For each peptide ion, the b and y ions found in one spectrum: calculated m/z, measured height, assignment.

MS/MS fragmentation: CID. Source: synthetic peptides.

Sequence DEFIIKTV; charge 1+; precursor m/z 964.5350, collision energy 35
347.229 19 y3
392.145 72 b3
460.313 16 y4
505.229 90 b4
573.397 8 y5
618.313 48 b5
720.465 12 y6
746.408 7 b6
847.456 100 b7
849.508 17 y7

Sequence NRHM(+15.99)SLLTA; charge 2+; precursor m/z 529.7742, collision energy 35
191.103 11 y2
271.151 6 b2
278.126 1 b4++
304.187 4 y3
321.642 5 b5++
378.185 42 b6++
408.210 10 b3
417.271 2 y4
434.727 100 b7++
472.753 1 y8++
485.250 99 b8++
504.303 3 y5
555.246 7 b4
642.278 4 b5
651.338 3 y6
755.362 21 b6
788.397 5 y7
868.446 29 b7
944.498 1 y8
969.493 1 b8

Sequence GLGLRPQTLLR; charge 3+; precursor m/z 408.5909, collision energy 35
144.605 2 y2++
171.113 29 b2
175.119 1 y1
201.147 1 y3++
228.134 3 b3
249.163 1 b5++
251.671 1 y4++
288.203 1 y2
297.690 1 b6++
315.700 1 y5++
341.218 2 b4
361.719 2 b7++
401.287 1 y3
412.243 1 b8++
468.785 1 b9++
497.319 2 b5
498.819 7 y8++
502.335 2 y4
527.330 100 y9++
630.393 1 y5
722.431 1 b7
727.446 1 y6
823.478 1 b8

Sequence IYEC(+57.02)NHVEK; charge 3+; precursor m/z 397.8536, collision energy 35
147.113 2 y1
256.645 1 y4++
276.155 2 y2
277.155 15 b2
313.666 1 y5++
375.224 2 y3
406.197 1 b3
409.169 1 b6++
458.203 79 y7++
458.703 79 b7++
512.283 1 y4
523.224 2 b8++
539.735 100 y8++
626.326 1 y5
680.271 1 b5
786.356 2 y6
817.330 1 b6
915.399 1 y7
916.398 1 b7

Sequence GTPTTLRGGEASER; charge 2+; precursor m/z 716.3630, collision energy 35
256.129 1 b3
304.162 7 y2
357.177 4 b4
364.208 1 b7++
391.194 6 y3
421.230 1 b9++
431.212 3 y8++
458.225 4 b5
462.231 99 y4
485.751 2 b10++
487.754 8 y9++
521.270 7 b11++
538.278 7 y10++
564.786 2 b12++
571.309 10 b6
591.273 7 y5
629.307 95 b13++
637.328 54 y12++
648.295 15 y6
687.852 4 y13++
705.316 90 y7
727.410 22 b7
784.431 6 b8
841.453 9 b9
861.417 2 y8
970.495 100 b10
974.501 2 y9
1041.532 19 b11
1075.549 1 y10
1128.564 9 b12
1176.597 1 y11
1257.607 90 b13
1273.650 1 y12

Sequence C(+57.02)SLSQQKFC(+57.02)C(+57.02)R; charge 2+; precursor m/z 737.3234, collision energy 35
248.070 5 b2
335.150 12 y2
361.154 19 b3
385.675 2 y5++
416.703 3 b7++
448.186 8 b4
490.237 1 b8++
495.180 50 y3
513.734 1 y7++
557.250 23 y8++
570.252 1 b9++
576.245 5 b5
613.792 19 y9++
642.249 100 y4
650.268 3 b10++
657.308 19 y10++
704.303 25 b6
770.344 56 y5
832.398 10 b7
898.402 52 y6
979.467 13 b8
1026.461 24 y7
1113.493 42 y8
1139.497 7 b9
1226.577 7 y9
1299.528 3 b10
1313.609 1 y10

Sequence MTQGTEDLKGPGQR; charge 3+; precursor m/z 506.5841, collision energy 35
152.092 1 y2++
175.119 1 y1
229.130 1 y4++
233.095 13 b2
257.640 3 y5++
321.688 2 y6++
360.199 1 y3
361.154 3 b3
378.230 39 y7++
418.175 2 b4
435.743 4 y8++
457.252 5 y4
514.273 9 y5
519.223 1 b5
531.250 2 b10++
550.788 6 y10++
579.299 45 y11++
579.777 29 b11++
608.287 1 b12++
643.328 100 y12++
648.266 1 b6
693.852 73 y13++
755.452 1 y7
763.293 7 b7
870.479 1 y8
876.377 1 b8
999.522 1 y9
1004.472 1 b9
1061.493 1 b10
1158.546 1 b11

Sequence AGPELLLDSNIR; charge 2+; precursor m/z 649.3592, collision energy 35
226.119 1 b3
288.203 5 y2
355.161 6 b4
359.198 1 y6++
402.246 10 y3
468.245 30 b5
472.282 1 y8++
489.278 33 y4
581.329 75 b6
585.330 48 y10++
604.305 87 y5
613.841 6 y11++
694.413 65 b7
717.389 100 y6
809.440 22 b8
830.473 76 y7
896.472 8 b9
943.557 18 y8
1010.515 4 b10
1072.600 2 y9
1123.599 9 b11
1169.652 3 y10

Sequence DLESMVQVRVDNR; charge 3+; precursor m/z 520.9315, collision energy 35
175.119 1 y1
229.118 15 b2
252.132 1 y4++
289.162 2 y2
330.183 3 y5++
358.161 9 b3
379.717 3 y6++
404.189 1 y3
443.746 7 y7++
445.193 8 b4
493.281 31 y8++
503.257 10 y4
529.769 1 b9++
558.801 8 y9++
576.233 3 b5
579.303 1 b10++
602.317 57 y10++
636.816 1 b11++
659.358 4 y5
666.838 100 y11++
675.302 2 b6
693.838 1 b12++
723.380 1 y12++
758.427 1 y6
803.360 1 b7
886.485 1 y7
902.429 1 b8
1157.598 1 b10

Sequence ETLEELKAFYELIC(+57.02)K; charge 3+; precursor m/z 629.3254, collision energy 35
210.617 1 y3++
231.098 2 b2
267.159 1 y4++
307.143 22 y2
331.681 3 y5++
344.182 1 b3
413.212 45 y6++
420.228 70 y3
422.227 1 b7++
473.224 2 b4
486.747 19 y7++
522.265 40 y8++
533.312 66 y4
586.313 57 y9++
602.267 10 b5
612.811 6 b10++
642.855 63 y10++
662.354 80 y5
677.332 5 b11++
707.376 82 y11++
715.351 5 b6
733.874 8 b12++
771.897 70 y12++
790.416 6 b13++
825.417 100 y6
828.439 51 y13++
843.446 2 b7
870.432 3 b14++
878.963 4 y14++
914.483 2 b8
972.486 9 y7
1043.523 81 y8
1061.551 4 b9
1171.618 1 y9
1284.702 1 y10
1353.657 1 b11

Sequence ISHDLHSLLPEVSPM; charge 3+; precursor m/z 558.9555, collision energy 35
201.123 1 b2
227.108 1 b4++
247.111 39 y2
334.143 8 y3
338.182 1 b3
352.180 1 b6++
433.212 1 y4
452.238 1 b8++
453.209 1 b4
508.780 3 b9++
566.293 1 b5
611.829 1 y11++
621.828 5 b11++
659.307 2 y6
669.342 1 y12++
671.362 18 b12++
703.352 1 b6
714.878 100 b13++
737.872 1 y13++
763.404 1 b14++
772.391 1 y7
781.388 1 y14++
790.384 1 b7
885.475 1 y8
903.468 1 b8
972.507 1 y9
1016.552 7 b9
1113.605 1 b10
1242.648 1 b11